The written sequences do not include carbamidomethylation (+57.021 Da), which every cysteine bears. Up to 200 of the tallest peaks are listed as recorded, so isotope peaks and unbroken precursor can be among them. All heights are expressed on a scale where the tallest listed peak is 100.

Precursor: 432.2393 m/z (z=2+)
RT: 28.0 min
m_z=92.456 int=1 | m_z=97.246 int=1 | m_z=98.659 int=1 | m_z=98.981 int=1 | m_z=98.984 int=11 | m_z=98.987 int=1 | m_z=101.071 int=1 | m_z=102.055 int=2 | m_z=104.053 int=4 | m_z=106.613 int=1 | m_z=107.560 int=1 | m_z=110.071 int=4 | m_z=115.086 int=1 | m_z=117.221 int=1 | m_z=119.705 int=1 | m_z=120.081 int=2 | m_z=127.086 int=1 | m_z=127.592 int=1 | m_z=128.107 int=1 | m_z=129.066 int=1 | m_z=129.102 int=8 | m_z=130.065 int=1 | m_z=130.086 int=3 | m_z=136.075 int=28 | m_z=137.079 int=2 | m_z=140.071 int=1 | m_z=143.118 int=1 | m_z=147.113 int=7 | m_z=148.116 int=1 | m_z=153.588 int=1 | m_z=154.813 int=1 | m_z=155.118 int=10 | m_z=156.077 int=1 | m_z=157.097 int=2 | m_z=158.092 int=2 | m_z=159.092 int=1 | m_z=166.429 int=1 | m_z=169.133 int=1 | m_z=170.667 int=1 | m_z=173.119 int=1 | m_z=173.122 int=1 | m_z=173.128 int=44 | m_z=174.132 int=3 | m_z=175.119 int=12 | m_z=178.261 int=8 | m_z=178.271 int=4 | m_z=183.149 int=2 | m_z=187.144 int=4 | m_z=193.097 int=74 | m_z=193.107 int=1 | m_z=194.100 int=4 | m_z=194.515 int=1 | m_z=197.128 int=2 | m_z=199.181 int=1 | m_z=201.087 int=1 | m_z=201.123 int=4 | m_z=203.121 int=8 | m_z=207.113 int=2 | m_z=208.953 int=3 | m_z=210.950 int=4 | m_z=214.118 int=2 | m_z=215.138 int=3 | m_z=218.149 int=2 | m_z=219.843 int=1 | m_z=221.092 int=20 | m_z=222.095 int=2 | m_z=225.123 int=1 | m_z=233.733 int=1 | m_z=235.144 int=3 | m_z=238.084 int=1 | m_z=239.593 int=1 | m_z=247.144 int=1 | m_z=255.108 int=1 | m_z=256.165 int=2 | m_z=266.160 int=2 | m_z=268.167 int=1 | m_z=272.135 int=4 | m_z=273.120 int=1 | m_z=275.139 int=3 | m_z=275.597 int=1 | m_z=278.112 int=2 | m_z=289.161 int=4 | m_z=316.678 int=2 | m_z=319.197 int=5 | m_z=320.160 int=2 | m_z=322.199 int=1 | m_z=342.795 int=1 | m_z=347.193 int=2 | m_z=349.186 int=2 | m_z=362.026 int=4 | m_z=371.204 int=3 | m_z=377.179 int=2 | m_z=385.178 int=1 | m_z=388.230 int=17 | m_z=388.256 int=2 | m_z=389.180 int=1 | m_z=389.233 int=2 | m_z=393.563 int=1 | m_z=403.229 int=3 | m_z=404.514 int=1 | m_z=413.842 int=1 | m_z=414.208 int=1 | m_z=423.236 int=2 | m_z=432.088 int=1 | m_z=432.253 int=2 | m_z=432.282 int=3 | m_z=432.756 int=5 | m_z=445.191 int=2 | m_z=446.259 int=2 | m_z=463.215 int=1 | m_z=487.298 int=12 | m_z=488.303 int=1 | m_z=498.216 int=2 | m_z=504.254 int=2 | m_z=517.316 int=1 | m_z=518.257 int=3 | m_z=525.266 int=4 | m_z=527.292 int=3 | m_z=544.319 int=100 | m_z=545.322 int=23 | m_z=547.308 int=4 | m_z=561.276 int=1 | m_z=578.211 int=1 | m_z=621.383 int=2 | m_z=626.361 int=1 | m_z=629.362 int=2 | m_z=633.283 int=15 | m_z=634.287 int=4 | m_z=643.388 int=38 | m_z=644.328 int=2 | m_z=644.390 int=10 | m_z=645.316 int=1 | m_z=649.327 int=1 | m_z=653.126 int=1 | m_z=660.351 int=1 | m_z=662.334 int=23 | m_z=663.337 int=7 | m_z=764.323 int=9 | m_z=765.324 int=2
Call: GYVGVVNR, very high, 99%
Modified residues: none
Elemental formula: C38H62N12O11
Explained intensity: 55%
Cleavages seen: 6 of 7
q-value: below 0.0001
Observed mass: 862.464 Da
Ions assigned: 175.119 (y1), 289.161 (y2), 388.230 (y3), 487.298 (y4), 544.319 (y5), 643.388 (y6), 322.199 (y6 2+), 221.092 (b2), 320.160 (b3), 377.179 (b4), 158.092 (y1-NH3), 272.135 (y2-NH3), 371.204 (y3-NH3), 527.292 (y5-NH3), 626.361 (y6-NH3), 193.097 (a2), 349.186 (a4), 423.236 (parent-H2O 2+), 129.102 (VG-CO internal), 157.097 (VG internal), 214.118 (VN internal), 256.165 (VGV internal), 136.075 (imm. Y), 137.079 (imm. Y isotope), 194.100 (a2 isotope), 222.095 (b2 isotope), 389.233 (y3 isotope), 488.303 (y4 isotope), 545.322 (y5 isotope), 644.390 (y6 isotope)

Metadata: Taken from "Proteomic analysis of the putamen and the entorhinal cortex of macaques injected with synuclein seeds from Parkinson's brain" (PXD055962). Conditions of this sample: organism: Papio (baboon). Digested with trypsin. Acquisition: HCD on Orbitrap Fusion Lumos.